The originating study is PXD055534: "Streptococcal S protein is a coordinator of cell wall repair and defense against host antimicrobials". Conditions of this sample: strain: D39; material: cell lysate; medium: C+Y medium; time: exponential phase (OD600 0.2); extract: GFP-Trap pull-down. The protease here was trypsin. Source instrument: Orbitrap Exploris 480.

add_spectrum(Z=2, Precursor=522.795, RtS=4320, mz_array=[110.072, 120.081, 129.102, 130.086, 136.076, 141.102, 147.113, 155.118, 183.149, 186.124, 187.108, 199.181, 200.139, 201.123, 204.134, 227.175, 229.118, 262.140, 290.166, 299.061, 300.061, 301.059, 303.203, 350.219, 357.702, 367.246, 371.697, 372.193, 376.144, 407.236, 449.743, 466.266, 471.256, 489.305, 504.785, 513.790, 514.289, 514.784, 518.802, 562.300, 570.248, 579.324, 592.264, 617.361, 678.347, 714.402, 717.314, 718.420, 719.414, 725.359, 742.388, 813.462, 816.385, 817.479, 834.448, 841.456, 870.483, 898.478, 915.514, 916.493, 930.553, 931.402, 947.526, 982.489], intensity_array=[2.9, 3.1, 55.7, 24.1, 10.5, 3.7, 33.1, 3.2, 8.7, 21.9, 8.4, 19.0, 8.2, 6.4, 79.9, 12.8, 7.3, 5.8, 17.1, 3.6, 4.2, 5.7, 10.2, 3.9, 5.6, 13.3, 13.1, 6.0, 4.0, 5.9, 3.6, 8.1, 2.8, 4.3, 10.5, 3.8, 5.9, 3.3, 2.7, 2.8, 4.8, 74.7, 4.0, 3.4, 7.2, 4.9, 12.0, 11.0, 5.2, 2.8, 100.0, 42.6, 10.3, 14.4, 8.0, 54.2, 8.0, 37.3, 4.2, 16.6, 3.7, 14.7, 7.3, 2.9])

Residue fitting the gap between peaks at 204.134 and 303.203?
The gap equals 99.069 and corresponds to valine (V), which has a residue mass of 99.068.

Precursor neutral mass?
1043.575 Da, calculated as (m/z − 1.00728) × 2.

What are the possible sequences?
#1 PIRPDYVGK, probability 0.99

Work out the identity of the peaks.
mz,ion
129.102,y1-18
130.086,y1-17
136.076,immonium Y
147.113,y1
183.149,a2
186.124,y2-18
187.108,y2-17
204.134,y2
290.166,b5^2
303.203,y3
350.219,b3-17
367.246,b3
371.697,b6^2
449.743,b8^2
466.266,y4
513.790,prec-18^2
562.300,b5-17
579.324,b5
678.347,y6
725.359,b6-17
742.388,b6
813.462,a7
834.448,y7
841.456,b7
870.483,a8
898.478,b8
947.526,y8

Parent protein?
Bifunctional protein PyrR (pyrR, Q04K45), residues 136 to 144.

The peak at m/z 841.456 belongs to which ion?
The ion observed at m/z 841.456 is b7. It represents the first 7 residues (PIRPDYV), charge 1+.